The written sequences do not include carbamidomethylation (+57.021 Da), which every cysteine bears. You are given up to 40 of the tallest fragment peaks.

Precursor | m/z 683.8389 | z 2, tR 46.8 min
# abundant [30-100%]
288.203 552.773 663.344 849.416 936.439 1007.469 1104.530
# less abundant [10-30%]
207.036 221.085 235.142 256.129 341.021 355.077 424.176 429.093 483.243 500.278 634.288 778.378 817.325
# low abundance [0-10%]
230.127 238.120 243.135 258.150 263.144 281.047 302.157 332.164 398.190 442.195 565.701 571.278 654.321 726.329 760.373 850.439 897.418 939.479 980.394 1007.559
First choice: VYPASADYPDLR (99%)
Explained intensity: 69%; Backbone bonds with an ion: 8 of 11
Matched peaks: 288.203 [y2], 500.278 [y4], 663.344 [y5], 778.378 [y6], 849.416 [y7], 936.439 [y8], 1007.469 [y9], 1104.530 [y10], 552.773 [y10++], 263.144 [b2], 760.373 [y6-H2O], 571.278 [b6-H2O], 235.142 [a2], 238.120 [PAS-H2O internal], 256.129 [PAS internal], 442.195 [PASAD internal]

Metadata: Sample source (organism): Oncorhynchus mykiss. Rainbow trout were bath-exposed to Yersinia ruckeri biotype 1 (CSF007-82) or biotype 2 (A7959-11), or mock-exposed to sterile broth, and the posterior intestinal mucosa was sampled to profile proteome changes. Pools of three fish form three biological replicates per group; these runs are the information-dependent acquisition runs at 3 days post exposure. Conditions of this sample: material: posterior intestinal mucosa; treatment: Yersinia ruckeri biotype 2 (A7959-11) bath exposure; time: 3 days post exposure; extract: FASP tryptic digest. Digestion was done with trypsin. MS instrument: TripleTOF 5600.